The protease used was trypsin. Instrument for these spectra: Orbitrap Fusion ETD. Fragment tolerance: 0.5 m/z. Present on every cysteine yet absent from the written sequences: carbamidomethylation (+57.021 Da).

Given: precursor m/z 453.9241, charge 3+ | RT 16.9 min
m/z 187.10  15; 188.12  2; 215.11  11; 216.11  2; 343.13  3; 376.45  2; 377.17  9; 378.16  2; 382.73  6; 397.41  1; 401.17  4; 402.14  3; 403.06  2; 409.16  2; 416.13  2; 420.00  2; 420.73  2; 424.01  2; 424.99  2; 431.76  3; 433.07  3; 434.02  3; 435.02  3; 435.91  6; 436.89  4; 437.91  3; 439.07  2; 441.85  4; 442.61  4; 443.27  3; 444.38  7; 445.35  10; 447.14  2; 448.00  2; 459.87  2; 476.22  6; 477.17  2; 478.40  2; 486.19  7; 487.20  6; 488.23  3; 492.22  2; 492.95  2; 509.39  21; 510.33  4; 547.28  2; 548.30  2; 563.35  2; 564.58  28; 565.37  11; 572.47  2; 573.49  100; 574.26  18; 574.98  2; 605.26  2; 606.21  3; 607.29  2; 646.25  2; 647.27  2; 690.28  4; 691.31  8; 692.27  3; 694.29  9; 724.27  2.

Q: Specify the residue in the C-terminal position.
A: Arginine (R)

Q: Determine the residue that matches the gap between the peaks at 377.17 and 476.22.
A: The residue mass of valine (V) is 99.07, which matches the gap of 99.05.

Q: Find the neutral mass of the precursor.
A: Take the m/z, subtract 1.00728, multiply what remains by 3, and you get 1358.750 Da.

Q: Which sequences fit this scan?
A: TLQVKDQAVTTR 0.99

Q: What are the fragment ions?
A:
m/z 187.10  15 a2; 188.12  2 none; 215.11  11 b2; 216.11  2 none; 343.13  3 none; 376.45  2 none; 377.17  9 y3; 378.16  2 y3 M+1; 382.73  6 none; 397.41  1 none; 401.17  4 none; 402.14  3 none; 403.06  2 none; 409.16  2 none; 416.13  2 none; 420.00  2 none; 420.73  2 none; 424.01  2 none; 424.99  2 none; 431.76  3 none; 433.07  3 none; 434.02  3 none; 435.02  3 none; 435.91  6 none; 436.89  4 none; 437.91  3 none; 439.07  2 none; 441.85  4 none; 442.61  4 none; 443.27  3 none; 444.38  7 none; 445.35  10 none; 447.14  2 none; 448.00  2 none; 459.87  2 none; 476.22  6 y4; 477.17  2 y4 M+1; 478.40  2 none; 486.19  7 none; 487.20  6 none; 488.23  3 none; 492.22  2 none; 492.95  2 none; 509.39  21 y9++; 510.33  4 none; 547.28  2 y5; 548.30  2 none; 563.35  2 none; 564.58  28 none; 565.37  11 none; 572.47  2 none; 573.49  100 y10++; 574.26  18 none; 574.98  2 none; 605.26  2 none; 606.21  3 none; 607.29  2 none; 646.25  2 none; 647.27  2 none; 690.28  4 none; 691.31  8 none; 692.27  3 none; 694.29  9 none; 724.27  2 none.

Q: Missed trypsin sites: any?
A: The count is 1, after K5.

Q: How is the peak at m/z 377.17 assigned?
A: The annotation at m/z 377.17 is y3, which stands for the last 3 residues (TTR), charge 1+.

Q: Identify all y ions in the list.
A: y3, y4, y5, y9 and y10.

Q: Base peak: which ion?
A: m/z 573.49 corresponds to y10++, i.e. the last 10 residues (QVKDQAVTTR), charge 2+.